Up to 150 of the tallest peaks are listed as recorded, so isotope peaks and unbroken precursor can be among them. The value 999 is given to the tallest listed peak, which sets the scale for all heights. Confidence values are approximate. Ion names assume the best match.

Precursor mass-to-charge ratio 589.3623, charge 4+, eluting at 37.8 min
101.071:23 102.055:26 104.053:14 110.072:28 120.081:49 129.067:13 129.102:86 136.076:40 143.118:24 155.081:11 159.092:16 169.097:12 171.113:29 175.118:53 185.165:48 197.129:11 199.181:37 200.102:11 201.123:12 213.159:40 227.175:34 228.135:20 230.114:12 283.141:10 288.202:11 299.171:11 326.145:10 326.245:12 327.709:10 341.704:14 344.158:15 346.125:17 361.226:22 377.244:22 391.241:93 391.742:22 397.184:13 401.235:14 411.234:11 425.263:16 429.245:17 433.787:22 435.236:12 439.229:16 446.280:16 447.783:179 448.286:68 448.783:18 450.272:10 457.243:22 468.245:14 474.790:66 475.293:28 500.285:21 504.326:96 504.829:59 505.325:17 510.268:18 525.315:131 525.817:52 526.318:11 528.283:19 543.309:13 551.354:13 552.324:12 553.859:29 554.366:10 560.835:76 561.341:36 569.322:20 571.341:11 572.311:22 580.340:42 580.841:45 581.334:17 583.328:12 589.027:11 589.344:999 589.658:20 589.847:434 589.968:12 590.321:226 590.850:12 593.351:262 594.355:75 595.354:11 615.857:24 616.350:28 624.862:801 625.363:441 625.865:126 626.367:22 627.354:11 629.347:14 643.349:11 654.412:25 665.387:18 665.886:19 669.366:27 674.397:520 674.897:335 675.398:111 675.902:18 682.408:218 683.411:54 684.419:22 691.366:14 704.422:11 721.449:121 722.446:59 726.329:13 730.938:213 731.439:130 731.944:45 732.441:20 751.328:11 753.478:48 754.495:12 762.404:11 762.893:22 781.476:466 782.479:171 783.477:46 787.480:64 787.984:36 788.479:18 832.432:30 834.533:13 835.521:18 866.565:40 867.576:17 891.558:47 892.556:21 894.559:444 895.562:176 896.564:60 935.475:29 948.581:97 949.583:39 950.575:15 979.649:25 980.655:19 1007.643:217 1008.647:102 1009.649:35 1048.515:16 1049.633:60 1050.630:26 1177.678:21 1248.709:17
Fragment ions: [(101.071, "internal AG-CO"), (104.053, "immonium M"), (110.072, "immonium H"), (129.067, "internal AG"), (143.118, "internal VA-CO"), (169.097, "internal PA"), (171.113, "internal VA"), (175.118, "y1"), (185.165, "internal LV-CO"), (199.181, "internal LL-CO"), (200.102, "internal AGA"), (201.123, "b3^2"), (213.159, "internal LV"), (227.175, "internal LL"), (228.135, "internal VAG"), (230.114, "internal GAT"), (288.202, "y2"), (299.171, "internal VAGA"), (326.245, "internal LVL"), (341.704, "b6^2"), (361.226, "y6^2"), (391.241, "b7^2"), (391.742, "b7^2+i"), (401.235, "b3"), (425.263, "y3"), (446.280, "y8^2"), (447.783, "b8^2"), (448.286, "b8^2+i"), (474.790, "y9^2"), (475.293, "y9^2+i"), (504.326, "b9^2"), (504.829, "b9^2+i"), (525.315, "y10^2"), (525.817, "y10^2+i"), (526.318, "y10^2+2i"), (552.324, "y11-NH3^2"), (553.859, "b10^2"), (554.366, "b10^2+i"), (560.835, "y11^2"), (561.341, "y11^2+i"), (569.322, "b5"), (580.340, "y12-H2O^2"), (580.841, "y12-H2O^2+i"), (593.351, "y5"), (594.355, "y5+i"), (595.354, "y5+2i"), (615.857, "y13-H2O^2"), (616.350, "y13-NH3^2"), (624.862, "y13^2"), (625.363, "y13^2+i"), (625.865, "y13^2+2i"), (626.367, "y13^2+3i"), (654.412, "a6"), (665.387, "b6-NH3"), (665.886, "y14-NH3^2"), (674.397, "y14^2"), (674.897, "y14^2+i"), (675.398, "y14^2+2i"), (675.902, "y14^2+3i"), (682.408, "b6"), (683.411, "b6+i"), (684.419, "b6+2i"), (704.422, "y6-NH3"), (721.449, "y6"), (722.446, "y6+i"), (730.938, "y15^2"), (731.439, "y15^2+i"), (731.944, "y15^2+2i"), (732.441, "y15^2+3i"), (753.478, "a7"), (781.476, "b7"), (782.479, "b7+i"), (783.477, "b7+2i"), (787.480, "y16^2"), (787.984, "y16^2+i"), (834.533, "y7"), (866.565, "a8"), (867.576, "a8+i"), (891.558, "y8"), (892.556, "y8+i"), (894.559, "b8"), (895.562, "b8+i"), (896.564, "b8+2i"), (948.581, "y9"), (949.583, "y9+i"), (979.649, "a9"), (980.655, "a9+i"), (1007.643, "b9"), (1008.647, "b9+i"), (1009.649, "b9+2i"), (1177.678, "y12"), (1248.709, "y13")]
Putative peptide: MLRPALVLLVAGATGGIKPAHIR (0.99)
Modified residues: none
Bonds covered: 18 of 22
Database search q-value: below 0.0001
Protein's organism: Akkermansia muciniphila

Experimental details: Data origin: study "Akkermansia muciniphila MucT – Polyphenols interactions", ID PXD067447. The sample was obtained from Akkermansia muciniphila ATCC BAA-835. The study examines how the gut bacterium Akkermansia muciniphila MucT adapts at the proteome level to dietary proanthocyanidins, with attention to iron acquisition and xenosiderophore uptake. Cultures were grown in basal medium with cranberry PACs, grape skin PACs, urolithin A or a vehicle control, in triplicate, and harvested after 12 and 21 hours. The enzyme used for digestion was trypsin. Peptides were fragmented with HCD and the spectra were recorded on Orbitrap Exploris 480.